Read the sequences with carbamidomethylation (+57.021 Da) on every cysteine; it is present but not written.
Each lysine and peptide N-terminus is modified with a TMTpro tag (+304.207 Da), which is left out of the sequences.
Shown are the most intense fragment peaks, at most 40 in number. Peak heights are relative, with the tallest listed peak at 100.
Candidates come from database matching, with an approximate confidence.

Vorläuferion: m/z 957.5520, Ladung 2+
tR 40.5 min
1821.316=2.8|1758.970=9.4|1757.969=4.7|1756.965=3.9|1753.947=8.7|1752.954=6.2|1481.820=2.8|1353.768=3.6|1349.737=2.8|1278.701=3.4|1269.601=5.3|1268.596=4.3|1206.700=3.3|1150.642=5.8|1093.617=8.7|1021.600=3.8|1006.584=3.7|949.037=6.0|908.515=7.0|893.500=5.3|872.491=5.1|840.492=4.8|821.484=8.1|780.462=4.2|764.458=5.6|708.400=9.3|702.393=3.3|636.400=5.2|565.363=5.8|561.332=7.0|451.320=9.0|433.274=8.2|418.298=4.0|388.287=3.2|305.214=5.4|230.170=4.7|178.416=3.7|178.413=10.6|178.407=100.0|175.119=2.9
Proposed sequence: QQFLSLEQANK
Match probability: 0.99
Chemical formula: C73[13C]14H142N18[15N]4O25
Mass error: +1.4 ppm
Intensity explained: 38%
Cleavages seen: 10 of 10
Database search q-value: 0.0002
Protein: Mitotic interactor and substrate of PLK1 (MISP, Q8IVT2)
Protein's organism: Homo sapiens
Neutral mass: 1913.089 Da
Residues whose order the peaks leave open: none
Labelled peaks: b3 = 708.400, y1 = 451.320, y7 = 1093.617, b1 = 433.274, b4 = 821.484, b5 = 908.515, b2 = 561.332, precursor-NH3^2+ = 949.037, y2 = 565.363, b7 = 1150.642, y4 = 764.458, cleaved tag = 305.214, y5 = 893.500, y3 = 636.400, b6 = 1021.600, y6 = 1006.584, y9 = 1353.768, b8 = 1278.701, y8 = 1206.700, b9 = 1349.737, y10 = 1481.820

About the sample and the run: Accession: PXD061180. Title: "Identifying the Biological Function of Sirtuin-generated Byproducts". Sample organism: Homo sapiens. Recorded for this sample: strain: HCT116; material: cell lysate; extract: soluble fraction after 48-58 °C heat gradient; multiplexed treatments: water control, O-acetyl-ADP-ribose, ADP-ribose, nicotinamide, NAD, AMP (1 mM each). Peptides were produced with trypsin as the protease. Spectra were acquired by HCD fragmentation; the instrument was Orbitrap Fusion Lumos.